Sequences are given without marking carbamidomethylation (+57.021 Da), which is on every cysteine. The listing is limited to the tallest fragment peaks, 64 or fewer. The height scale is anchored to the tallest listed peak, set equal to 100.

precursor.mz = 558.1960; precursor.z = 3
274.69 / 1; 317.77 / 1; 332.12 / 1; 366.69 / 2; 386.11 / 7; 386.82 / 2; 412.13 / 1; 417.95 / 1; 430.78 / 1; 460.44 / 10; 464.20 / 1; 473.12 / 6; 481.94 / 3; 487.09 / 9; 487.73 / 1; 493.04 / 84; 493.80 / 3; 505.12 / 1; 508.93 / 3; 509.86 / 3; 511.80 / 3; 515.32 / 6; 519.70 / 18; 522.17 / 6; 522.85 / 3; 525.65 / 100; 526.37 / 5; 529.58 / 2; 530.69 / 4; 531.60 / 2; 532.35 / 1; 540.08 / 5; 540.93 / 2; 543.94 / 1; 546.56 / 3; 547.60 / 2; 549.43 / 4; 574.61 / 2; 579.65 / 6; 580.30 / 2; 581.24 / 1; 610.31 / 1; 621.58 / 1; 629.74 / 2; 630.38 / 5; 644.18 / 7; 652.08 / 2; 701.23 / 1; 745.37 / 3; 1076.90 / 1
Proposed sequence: ARKAS(ph)S(ph)S(ph)DDEGGPR (almost certain, 98%)
Chemical formula: C55H96N21O33P3; Error: -1.8 ppm; Protein match: A-kinase anchor protein 12 (Akap12, Q9WTQ5); Residues: 678-691; Taxon: Mus musculus; Measured neutral mass: 1671.566 Da
Peak annotations: {"525.65": "p-H3PO4³⁺", "644.18": "b10²⁺", "386.11": "y4", "515.32": "y5", "473.12": "b8-H3PO4²⁺", "522.17": "b8²⁺", "579.65": "b9²⁺", "630.38": "y6", "540.08": "y9²⁺", "530.69": "b9-H3PO4²⁺", "745.37": "y7"}

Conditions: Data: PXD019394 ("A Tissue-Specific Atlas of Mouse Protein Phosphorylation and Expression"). The sample originates from Mus musculus. Conditions of this sample: run type: fraction series; material: testis; extract: phosphopeptides, SCX-IMAC enrichment; fraction: 11. Proteins were proteolysed with trypsin. The instrument was LTQ Orbitrap, and the fragmentation method was CID. Expect fragment mass errors of up to 0.5 m/z.